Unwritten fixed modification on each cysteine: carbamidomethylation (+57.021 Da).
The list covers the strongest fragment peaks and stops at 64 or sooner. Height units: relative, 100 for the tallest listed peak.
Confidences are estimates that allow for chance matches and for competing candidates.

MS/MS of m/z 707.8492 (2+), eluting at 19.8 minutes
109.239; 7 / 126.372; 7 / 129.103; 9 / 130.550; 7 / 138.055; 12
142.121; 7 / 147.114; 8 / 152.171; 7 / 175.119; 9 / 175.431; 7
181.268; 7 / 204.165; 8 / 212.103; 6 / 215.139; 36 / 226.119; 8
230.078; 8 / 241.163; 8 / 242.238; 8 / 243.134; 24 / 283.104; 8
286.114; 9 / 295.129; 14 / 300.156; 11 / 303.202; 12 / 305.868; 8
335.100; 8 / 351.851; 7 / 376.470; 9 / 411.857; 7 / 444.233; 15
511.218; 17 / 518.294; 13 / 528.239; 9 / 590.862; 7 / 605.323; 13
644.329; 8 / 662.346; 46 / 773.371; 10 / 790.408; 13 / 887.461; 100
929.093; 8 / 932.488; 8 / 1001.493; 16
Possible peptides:
* LEGNNPQGSSQGVK, probability 0.99
Mods: none
Formula: C57H95N19O23
Calculated monoisotopic mass: 1413.6848 Da
Backbone bonds with an ion: 10 of 13
Protein's organism: Sparus aurata
Measured neutral mass: 1413.684 Da
Annotated peaks:
- y1-H2O, 129.103
- y1, 147.114
- int(NP), 212.103
- a2, 215.139
- int(PQ), 226.119
- b2, 243.134
- int(GNN), 286.114
- b3, 300.156
- y3, 303.202
- y9 2+, 444.233
- b5-NH3, 511.218
- y5, 518.294
- b5, 528.239
- y6, 605.323
- y7-H2O, 644.329
- y7, 662.346
- y8-NH3, 773.371
- y8, 790.408
- y9, 887.461
- y10, 1001.493

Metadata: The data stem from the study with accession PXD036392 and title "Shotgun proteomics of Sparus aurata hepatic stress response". Biological source: Sparus aurata. Experimental condition: material: liver; trial: net handling; time: 45 days. The sample was digested using trypsin. Instrument | Q Exactive.